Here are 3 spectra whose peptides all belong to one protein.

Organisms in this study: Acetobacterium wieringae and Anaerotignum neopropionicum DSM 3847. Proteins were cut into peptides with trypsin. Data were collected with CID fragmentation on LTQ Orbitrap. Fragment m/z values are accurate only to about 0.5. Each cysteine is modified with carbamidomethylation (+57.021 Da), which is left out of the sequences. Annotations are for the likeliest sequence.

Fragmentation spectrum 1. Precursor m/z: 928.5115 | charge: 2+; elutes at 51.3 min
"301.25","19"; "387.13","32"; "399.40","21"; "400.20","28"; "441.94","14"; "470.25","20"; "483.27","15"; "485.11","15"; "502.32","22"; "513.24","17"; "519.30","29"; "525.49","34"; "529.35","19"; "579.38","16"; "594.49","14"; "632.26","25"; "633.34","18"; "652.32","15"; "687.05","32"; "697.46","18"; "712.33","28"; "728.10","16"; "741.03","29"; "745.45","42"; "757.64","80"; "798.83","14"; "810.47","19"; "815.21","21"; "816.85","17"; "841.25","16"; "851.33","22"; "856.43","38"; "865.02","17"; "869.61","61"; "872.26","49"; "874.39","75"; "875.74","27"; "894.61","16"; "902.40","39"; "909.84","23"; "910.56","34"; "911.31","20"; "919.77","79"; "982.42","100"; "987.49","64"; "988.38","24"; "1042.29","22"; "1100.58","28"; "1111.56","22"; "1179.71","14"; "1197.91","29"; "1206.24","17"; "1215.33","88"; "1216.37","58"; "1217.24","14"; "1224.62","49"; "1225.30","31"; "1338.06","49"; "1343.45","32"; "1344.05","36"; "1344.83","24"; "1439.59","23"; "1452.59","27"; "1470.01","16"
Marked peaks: a5 or y8-H2O++ 485.11; b5 513.24; y4 519.30; y5 632.26; y6 745.45; y13++ 757.64; y14++ 815.21; b8-H2O 851.33; b8 869.61; y15++ 872.26; y7 874.39; precursor-H2O++ 919.77; b9 982.42; y8 987.49; y8 iso1 988.38; y9 1100.58; b10 1111.56; y10 1215.33; y10 iso1 1216.37; b11 1224.62; y11 1343.45; b13 1452.59
Proposed peptide: INDAVKDLIEIIDQEK
Reliability: 0.99

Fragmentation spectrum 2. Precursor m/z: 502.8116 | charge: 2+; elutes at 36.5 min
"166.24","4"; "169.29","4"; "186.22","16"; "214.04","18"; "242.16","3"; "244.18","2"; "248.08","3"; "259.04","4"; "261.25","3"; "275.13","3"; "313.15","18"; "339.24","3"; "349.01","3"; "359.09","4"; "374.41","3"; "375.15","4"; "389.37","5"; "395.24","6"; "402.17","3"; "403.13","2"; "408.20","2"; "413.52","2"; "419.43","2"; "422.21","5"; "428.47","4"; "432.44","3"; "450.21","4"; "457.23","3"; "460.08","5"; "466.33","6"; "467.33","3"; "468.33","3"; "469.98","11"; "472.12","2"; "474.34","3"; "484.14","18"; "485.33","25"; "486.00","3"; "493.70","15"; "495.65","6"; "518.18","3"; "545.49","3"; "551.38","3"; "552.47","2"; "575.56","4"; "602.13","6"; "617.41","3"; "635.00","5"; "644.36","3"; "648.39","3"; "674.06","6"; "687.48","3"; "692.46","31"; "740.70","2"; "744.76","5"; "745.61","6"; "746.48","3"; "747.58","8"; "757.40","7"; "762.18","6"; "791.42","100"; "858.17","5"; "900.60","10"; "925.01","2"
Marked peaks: a2 186.22; b2 214.04; y2 248.08; b3 313.15; precursor-H2O++ 493.70; b6 644.36; y6 692.46; b7 757.40; y7 791.42
Proposed peptide: NVVFLALTK
Reliability: 0.99

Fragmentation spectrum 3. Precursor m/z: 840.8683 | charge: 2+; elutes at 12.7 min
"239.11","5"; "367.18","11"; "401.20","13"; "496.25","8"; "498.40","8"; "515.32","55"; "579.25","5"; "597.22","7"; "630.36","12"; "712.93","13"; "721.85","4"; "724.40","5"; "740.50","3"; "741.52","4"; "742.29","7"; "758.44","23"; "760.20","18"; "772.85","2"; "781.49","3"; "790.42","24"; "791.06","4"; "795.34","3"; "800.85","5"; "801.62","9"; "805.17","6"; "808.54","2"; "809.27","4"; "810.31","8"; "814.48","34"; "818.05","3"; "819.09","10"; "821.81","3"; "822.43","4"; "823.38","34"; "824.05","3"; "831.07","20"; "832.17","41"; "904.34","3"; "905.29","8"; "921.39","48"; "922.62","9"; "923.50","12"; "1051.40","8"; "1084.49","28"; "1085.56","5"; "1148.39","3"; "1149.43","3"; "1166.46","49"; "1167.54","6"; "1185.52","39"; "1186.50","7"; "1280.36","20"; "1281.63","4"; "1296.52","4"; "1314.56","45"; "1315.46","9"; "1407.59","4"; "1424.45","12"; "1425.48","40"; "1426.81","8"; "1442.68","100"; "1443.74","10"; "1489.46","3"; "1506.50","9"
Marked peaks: b2 239.11; b3 367.18; y3 401.20; b4 496.25; y4 515.32; b5-H2O 579.25; b5 597.22; y5 630.36; y11-H2O++ 712.93; y11++ 721.85; b6-H2O 742.29; y6 758.44; b6 760.20; y12-H2O++ 781.49; y12++ 790.42; precursor-H2O++ 832.17; y7-NH3 904.34; b7-H2O 905.29; y7 921.39; b7 923.50; b8 1051.40; y8 1084.49; y8 iso1 1085.56; b9-H2O 1148.39; b9 1166.46; y9 1185.52; y9 iso1 1186.50; y10-H2O 1296.52; y10 1314.56; y10 iso1 1315.46; y11 1442.68; y11 iso1 1443.74; b12 1506.50
Proposed peptide: THQETYYQDNPER
Reliability: 0.99

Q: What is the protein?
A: Dynamin N-terminal domain-containing protein (FXB42_06115, A0A5D0WQW2, Acetobacterium wieringae).

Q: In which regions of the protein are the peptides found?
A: INDAVKDLIEIIDQEK (457-472), NVVFLALTK (530-538), THQETYYQDNPER (639-651).

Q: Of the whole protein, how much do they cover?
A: They account for 38 of the protein's 777 residues (5%).